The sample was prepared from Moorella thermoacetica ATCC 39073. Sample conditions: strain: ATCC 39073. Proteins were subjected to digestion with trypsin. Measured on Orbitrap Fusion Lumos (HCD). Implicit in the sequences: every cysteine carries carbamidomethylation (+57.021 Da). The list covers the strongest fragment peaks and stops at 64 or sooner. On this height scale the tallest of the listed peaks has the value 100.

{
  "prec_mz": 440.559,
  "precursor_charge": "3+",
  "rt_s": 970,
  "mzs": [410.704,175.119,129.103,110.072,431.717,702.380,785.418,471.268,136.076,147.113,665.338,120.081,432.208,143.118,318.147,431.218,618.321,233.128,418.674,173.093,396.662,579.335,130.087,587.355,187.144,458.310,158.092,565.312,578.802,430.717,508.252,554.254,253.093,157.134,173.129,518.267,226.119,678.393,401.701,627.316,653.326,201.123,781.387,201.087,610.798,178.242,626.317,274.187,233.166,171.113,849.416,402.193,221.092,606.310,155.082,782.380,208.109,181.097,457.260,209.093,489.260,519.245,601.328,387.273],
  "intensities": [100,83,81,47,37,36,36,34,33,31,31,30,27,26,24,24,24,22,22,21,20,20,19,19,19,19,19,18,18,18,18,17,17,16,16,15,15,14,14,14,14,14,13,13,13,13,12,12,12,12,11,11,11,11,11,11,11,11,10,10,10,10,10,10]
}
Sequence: VAGDKM[Oxidation]DEAIVR
Estimated confidence: very high, 99%
Molecular formula: C54H94N16O20S | Monoisotopic mass: 1318.6551 Da | Matched intensity: 24% | Bonds covered: 10 of 11 | Precursor neutral mass: 1318.655 Da | Order not fixed by the main ion series: G3-D4
Assignments: 175.119 y1; 702.380 y6; 785.418 y7-CH4SO; 143.118 a2; 587.355 y5; 458.310 y4; 158.092 y1-NH3; 578.802 y11-CH4SO++; 610.798 y11++; 274.187 y2; 171.113 b2; 849.416 y7; 457.260 y8-CH4SO++; 489.260 y8++; 387.273 y3